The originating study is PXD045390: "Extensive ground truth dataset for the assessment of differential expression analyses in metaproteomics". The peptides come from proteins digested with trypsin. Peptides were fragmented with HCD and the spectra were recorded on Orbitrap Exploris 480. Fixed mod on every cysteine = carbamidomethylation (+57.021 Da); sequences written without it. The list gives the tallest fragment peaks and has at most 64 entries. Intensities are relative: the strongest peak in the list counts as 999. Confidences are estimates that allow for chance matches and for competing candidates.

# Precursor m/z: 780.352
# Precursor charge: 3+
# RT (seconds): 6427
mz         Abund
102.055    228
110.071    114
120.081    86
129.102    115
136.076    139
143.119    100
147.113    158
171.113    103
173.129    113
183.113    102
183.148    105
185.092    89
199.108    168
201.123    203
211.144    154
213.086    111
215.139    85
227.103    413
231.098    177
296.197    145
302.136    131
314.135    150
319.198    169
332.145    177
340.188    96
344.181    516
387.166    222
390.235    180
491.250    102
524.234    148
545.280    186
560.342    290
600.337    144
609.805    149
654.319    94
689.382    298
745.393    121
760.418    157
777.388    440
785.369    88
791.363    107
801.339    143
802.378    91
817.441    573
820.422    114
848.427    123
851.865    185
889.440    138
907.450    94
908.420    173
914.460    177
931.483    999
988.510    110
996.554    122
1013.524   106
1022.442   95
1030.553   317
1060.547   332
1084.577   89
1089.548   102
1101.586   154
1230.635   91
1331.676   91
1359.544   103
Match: [-17.0265]-QVSPELTGEGAHQYACHFPLD
ID confidence: highly likely, 90%
Formula: C103H147N27O34S
Backbone bonds with an ion: 6 of 20
Measured neutral mass: 2338.034 Da
Residues whose order the peaks leave open: Q1-E5, G8-Q13, Y14-H17, P19-D21
Identified fragments: [(344.181, "y3"), (491.250, "y4"), (1022.442, "y8"), (801.339, "y14^2"), (851.865, "y15^2"), (908.420, "y16^2"), (524.234, "b5"), (777.388, "b8-18"), (183.113, "a2"), (102.055, "E immonium"), (110.071, "H immonium"), (120.081, "F immonium"), (136.076, "Y immonium")]
Likely co-fragmented peptide: VTLTNAGYSVTEAVNGAEGLATAK, 3+, precursor 779.74. Ions: y1 147.113, b2 201.123, y3 319.198, y4 390.235, y6 560.342, b6 600.337, y7 689.382, y8 760.418, y9 817.441, b8 820.422, b9 907.450, y10 931.483, y11 1030.553, y12 1101.586, y13 1230.635, y14 1331.676